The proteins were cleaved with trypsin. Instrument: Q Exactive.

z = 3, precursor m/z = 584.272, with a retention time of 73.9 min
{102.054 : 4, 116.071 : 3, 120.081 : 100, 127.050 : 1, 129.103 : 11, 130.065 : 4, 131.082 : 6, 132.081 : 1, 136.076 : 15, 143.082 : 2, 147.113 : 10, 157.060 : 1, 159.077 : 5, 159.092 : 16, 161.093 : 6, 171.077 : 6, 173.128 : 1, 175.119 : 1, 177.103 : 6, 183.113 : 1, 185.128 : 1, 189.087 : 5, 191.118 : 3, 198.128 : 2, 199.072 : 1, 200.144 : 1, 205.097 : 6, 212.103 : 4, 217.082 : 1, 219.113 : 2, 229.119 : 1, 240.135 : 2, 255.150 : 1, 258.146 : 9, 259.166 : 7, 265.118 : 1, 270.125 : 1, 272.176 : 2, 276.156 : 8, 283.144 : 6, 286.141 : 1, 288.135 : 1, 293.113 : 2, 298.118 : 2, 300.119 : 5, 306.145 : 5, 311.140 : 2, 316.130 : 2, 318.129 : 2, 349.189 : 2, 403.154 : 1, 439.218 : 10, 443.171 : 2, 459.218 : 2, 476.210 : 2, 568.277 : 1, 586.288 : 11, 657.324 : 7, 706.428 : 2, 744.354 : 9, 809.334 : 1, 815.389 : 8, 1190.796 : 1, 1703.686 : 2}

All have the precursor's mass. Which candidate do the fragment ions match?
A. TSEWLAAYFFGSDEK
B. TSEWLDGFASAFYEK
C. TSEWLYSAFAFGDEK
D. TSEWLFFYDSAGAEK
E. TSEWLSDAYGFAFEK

B, peptide TSEWLDGFASAFYEK.

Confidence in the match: 99%
Assigned peaks:
ion	m/z
imm(E)	102.05
imm(F)	120.08
y1-H2O	129.10
internal-AS-CO	131.08
imm(Y)	136.08
y1	147.11
internal-AS	159.08
imm(W)	159.09
a2	161.09
b2-H2O	171.08
internal-GF-CO	177.10
b2	189.09
internal-FA-CO	191.12
internal-SE-H2O	199.07
internal-GF	205.10
internal-SE	217.08
internal-FA	219.11
internal-LD	229.12
y2-H2O	258.15
internal-YE-CO	265.12
y2	276.16
internal-FY-CO	283.14
internal-LDG	286.14
internal-EW-CO	288.14
internal-YE	293.11
internal-EW-H2O	298.12
b3-H2O	300.12
internal-FAS	306.15
internal-FY	311.14
internal-EW	316.13
b3	318.13
y3	439.22
y4-H2O	568.28
y4	586.29
y5	657.32
y6	744.35
y7	815.39